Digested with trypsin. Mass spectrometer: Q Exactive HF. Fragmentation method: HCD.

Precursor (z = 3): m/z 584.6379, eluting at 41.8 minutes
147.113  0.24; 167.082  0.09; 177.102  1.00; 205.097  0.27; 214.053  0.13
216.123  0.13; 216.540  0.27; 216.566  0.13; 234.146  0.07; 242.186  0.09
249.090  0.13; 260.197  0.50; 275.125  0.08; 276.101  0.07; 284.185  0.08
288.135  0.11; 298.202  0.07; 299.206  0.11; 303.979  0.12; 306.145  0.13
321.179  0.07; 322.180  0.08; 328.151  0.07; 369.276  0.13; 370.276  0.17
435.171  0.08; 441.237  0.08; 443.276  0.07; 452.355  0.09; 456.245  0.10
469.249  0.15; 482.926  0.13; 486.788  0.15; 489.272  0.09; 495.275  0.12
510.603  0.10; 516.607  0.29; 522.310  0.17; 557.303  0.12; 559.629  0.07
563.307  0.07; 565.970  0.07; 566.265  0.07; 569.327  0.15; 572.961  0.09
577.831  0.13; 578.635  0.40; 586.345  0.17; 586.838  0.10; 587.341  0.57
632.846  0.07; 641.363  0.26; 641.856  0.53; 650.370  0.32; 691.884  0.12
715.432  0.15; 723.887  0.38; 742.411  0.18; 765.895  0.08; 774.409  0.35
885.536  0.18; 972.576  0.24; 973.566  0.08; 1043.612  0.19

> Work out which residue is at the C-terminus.
K, that is, lysine.

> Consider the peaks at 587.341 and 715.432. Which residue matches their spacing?
They sit 128.091 apart, and that matches lysine (K) (residue mass 128.095).

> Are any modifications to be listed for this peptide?
Yes. Modification entry: oxidation on M4.

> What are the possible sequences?
1) GFTM[+15.9949]QQASGIKPTELK, probability 99%

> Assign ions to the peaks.
147.113: y1
260.197: y2
587.341: y5
715.432: y6
885.536: y8
443.276: y8++
972.576: y9
486.788: y9++
1043.612: y10
522.310: y10++
586.345: y11++
650.370: y12++
723.887: y13++
482.926: y13+++
774.409: y14++
516.607: y14+++
205.097: b2
306.145: b3
242.186: y2-H2O
569.327: y5-H2O
577.831: y11-NH3++
641.363: y12-H2O++
641.856: y12-NH3++
691.884: y13-CH4SO++
742.411: y14-CH4SO++
765.895: y14-NH3++
288.135: b3-H2O
435.171: b4-H2O
177.102: a2
563.307: precursor-CH4SO+++
578.635: precursor-H2O+++
249.090: int. TM[+15.9949]
276.101: int. M[+15.9949]Q
299.206: int. GIK
328.151: int. PTE
441.237: int. PTEL
456.245: int. KPTE